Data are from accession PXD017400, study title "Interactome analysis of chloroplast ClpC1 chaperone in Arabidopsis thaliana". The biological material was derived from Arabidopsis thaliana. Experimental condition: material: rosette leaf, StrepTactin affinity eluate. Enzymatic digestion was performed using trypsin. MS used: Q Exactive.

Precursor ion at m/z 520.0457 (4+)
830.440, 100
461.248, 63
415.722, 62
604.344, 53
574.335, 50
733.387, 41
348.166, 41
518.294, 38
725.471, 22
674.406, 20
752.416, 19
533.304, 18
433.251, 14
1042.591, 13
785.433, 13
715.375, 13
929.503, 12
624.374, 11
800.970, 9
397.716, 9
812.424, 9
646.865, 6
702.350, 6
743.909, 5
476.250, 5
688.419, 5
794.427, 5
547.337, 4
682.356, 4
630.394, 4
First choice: [-17.0265]-QHVIIPNHILVPEAERTK
ID confidence: near certain
Chemical formula: C94H153N27O26 | Precursor mass error: +2.7 ppm | Share of listed intensity explained: 84% | Order not fixed by the main ion series: Q1-V3, P6-N7, H8-I9, E15-K18
Ions assigned:
y7 830.44
b4 461.25
y7++ 415.72
y5 604.34
b5 574.34
y6 733.39
b3 348.17
b9++ 518.29
y13++ 752.42
y4 533.30
y9 1042.59
b7 785.43
y6-H2O 715.38
y8 929.50
b11++ 624.37
y7-H2O 812.42
y11++ 646.87
y13-NH3++ 743.91